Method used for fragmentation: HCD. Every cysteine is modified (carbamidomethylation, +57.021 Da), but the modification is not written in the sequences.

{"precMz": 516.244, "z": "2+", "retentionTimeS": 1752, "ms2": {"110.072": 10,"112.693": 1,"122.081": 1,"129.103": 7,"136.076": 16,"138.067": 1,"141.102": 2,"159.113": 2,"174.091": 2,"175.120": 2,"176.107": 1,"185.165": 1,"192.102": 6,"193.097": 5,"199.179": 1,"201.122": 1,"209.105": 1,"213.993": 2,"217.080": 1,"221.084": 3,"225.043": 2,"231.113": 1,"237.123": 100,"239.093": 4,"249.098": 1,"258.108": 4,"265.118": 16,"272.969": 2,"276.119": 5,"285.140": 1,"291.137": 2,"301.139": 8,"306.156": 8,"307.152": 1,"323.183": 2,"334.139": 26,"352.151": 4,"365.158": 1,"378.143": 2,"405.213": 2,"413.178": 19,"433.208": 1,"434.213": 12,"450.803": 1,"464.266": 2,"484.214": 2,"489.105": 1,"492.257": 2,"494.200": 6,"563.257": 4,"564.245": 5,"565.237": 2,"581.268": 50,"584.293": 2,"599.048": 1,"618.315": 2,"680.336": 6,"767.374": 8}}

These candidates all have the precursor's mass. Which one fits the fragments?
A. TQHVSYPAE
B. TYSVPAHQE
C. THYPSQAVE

The answer is B.

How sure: 99%
Peak assignments: 110.072 (H immonium) | 136.076 (Y immonium) | 209.105 (AH internal) | 237.123 (a2) | 258.108 (y2-H2O) | 265.118 (b2) | 276.119 (y2) | 291.137 (y5++) | 306.156 (PAH internal) | 334.139 (b3-H2O) | 352.151 (b3) | 413.178 (y3) | 433.208 (b4-H2O) | 434.213 (PAHQ internal) | 484.214 (y4) | 563.257 (y5-H2O) | 564.245 (y5-NH3) | 581.268 (y5) | 680.336 (y6) | 767.374 (y7)